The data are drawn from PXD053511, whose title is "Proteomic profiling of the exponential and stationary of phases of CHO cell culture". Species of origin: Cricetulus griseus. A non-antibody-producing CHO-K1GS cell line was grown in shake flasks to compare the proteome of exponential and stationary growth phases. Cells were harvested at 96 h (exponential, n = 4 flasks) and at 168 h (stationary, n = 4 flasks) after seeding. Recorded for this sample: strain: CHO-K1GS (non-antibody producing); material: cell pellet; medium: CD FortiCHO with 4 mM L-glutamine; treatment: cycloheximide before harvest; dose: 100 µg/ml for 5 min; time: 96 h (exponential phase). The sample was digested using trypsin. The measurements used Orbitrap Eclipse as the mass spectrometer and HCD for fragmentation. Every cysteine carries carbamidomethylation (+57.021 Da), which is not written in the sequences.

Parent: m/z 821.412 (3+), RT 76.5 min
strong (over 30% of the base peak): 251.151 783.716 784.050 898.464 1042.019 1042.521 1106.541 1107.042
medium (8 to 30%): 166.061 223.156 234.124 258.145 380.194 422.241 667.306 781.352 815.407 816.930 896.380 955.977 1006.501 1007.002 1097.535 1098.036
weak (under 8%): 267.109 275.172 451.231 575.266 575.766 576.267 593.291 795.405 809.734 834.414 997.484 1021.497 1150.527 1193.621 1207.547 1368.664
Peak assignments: 275.172 [y2 +QK], 422.241 [y3 +F], 795.405 [y6 +PFE], 1193.621 [y10], 816.930 [y13^2 +PWR], 898.464 [y14^2 +Y], 955.977 [y15^2 +D], 1006.501 [y16^2 +T], 1042.019 [y17^2 +A], 1106.541 [y18^2 +E], 783.716 [y19^3 +H], 251.151 [b2 +LH], 380.194 [b3 +E], 451.231 [b4 +A], 667.306 [b6 +TD], 834.414 [b14^2], 258.145 [y2-NH3], 1097.535 [y18-H2O^2], 1098.036 [y18-NH3^2], 223.156 [a2], 815.407 [prec-H2O^3], 267.109 [int. HE], 784.050 [y19^3 13C], 1007.002 [y16^2 13C], 1042.521 [y17^2 13C], 1107.042 [y18^2 13C]
Rank 1: LHEATDYPWRPTLSPFEFQK
Match confidence: 99%
Modified residues: none
Formula: C116H164N28O32
Monoisotopic mass: 2461.2066 Da
Matched intensity: 83%
Observed mass: 2461.214 Da
Order taken from the database: P8-R10, P11-S14, P15-E17, Q19-K20